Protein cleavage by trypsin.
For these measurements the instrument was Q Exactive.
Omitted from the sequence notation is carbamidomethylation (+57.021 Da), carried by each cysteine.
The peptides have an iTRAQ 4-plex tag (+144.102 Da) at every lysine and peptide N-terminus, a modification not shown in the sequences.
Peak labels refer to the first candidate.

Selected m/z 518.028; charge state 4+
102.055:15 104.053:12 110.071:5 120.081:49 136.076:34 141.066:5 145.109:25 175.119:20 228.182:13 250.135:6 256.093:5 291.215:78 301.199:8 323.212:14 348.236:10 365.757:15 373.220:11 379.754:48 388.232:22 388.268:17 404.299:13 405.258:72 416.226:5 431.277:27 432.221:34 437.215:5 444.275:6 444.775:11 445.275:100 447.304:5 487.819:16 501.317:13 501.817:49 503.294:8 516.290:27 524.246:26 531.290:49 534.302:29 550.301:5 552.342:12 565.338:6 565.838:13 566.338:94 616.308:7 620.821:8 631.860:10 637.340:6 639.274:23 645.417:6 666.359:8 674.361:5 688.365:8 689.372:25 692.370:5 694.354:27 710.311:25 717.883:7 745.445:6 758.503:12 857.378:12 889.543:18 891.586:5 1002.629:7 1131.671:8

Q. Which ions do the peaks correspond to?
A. 291.215 = y1; 405.258 = y2; 534.302 = y3; 692.370 = y5; 373.220 = b2; 645.417 = b3; 323.212 = b3 2+; 758.503 = b4; 379.754 = b4 2+; 889.543 = b5; 445.275 = b5 2+; 1002.629 = b6; 501.817 = b6 2+; 1131.671 = b7; 566.338 = b7 2+; 631.860 = b8 2+; 689.372 = b9 2+; 717.883 = b10 2+; 388.232 = y2-NH3; 516.290 = y3-H2O; 674.361 = y5-H2O; 501.317 = internal-DKL; 102.055 = imm E; 104.053 = imm M; 145.109 = whole tag

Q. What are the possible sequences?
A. IDKLMIEMDGTENK [99%]

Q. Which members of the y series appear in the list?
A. y1, y2, y3 and y5.

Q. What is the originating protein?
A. Alpha-enolase (Eno1, P17182), residues 90 to 103; number of other genes with the same peptide: 1.

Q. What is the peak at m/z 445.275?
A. m/z 445.275: b5 2+, the first 5 residues (IDKLM), charge 2+.

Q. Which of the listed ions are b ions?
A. b2, b3, b4, b5, b6, b7, b8, b9 and b10.